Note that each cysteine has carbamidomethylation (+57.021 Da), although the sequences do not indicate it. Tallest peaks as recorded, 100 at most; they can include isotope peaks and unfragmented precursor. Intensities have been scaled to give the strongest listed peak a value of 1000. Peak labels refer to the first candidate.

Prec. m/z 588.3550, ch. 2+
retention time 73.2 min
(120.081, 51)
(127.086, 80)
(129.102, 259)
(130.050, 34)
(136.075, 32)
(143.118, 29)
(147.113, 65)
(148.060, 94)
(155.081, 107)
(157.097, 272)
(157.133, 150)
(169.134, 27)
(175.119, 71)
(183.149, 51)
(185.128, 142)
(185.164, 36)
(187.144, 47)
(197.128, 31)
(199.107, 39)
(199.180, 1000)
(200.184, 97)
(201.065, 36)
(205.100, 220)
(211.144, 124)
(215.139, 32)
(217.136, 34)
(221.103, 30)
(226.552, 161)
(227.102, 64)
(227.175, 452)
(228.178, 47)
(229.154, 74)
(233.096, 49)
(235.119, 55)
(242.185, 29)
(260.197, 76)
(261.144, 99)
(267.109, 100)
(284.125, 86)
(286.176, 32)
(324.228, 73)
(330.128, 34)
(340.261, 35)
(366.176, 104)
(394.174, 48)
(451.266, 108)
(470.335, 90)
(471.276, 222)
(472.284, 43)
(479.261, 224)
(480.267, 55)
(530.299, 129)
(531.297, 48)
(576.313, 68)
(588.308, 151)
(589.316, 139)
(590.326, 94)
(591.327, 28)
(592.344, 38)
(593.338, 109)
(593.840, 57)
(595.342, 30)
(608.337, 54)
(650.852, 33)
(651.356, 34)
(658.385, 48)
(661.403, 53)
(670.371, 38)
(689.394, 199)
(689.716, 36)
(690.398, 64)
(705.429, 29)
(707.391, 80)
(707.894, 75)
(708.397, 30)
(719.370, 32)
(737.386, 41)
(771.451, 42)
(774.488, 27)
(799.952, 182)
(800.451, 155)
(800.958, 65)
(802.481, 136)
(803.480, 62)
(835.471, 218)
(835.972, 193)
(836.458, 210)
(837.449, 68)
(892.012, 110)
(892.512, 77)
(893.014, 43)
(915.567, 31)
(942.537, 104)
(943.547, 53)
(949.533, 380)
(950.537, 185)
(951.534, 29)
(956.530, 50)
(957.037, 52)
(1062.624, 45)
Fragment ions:
- 148.06: y1
- 261.14: y2
- 471.28: y4
- 608.34: y5
- 737.39: y6
- 836.46: y7
- 949.53: y8
- 1062.62: y9
- 227.18: b2
- 340.26: b3
- 705.43: b6
- 802.48: b7
- 915.57: b8
- 130.05: y1-H2O
- 719.37: y6-H2O
- 199.18: a2
- 774.49: a7
- 324.23: PLL internal
- 366.18: VEH internal
- 479.26: IVEH internal
- 200.18: a2+i
- 228.18: b2+i
- 480.27: IVEH internal+i
- 803.48: b7+i
- 950.54: y8+i
- 951.53: y8+2i
Top hit: IIIVEHPLLE
Match confidence: very high, 99%
Runners-up: none
Mods: none | Chemical formula: C56H94N12O15 | Calculated mass: 1174.6962 Da | Error: -0.6 ppm | Matched intensity: 39% | Residues the ladder does not order: none

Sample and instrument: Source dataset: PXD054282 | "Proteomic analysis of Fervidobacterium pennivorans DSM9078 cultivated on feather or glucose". Source organism: Fervidobacterium pennivorans DSM 9078. The sample: strain: DSM 9078; genome: CP003260. Proteins were subjected to digestion with trypsin. Spectra were acquired on Orbitrap Exploris 480.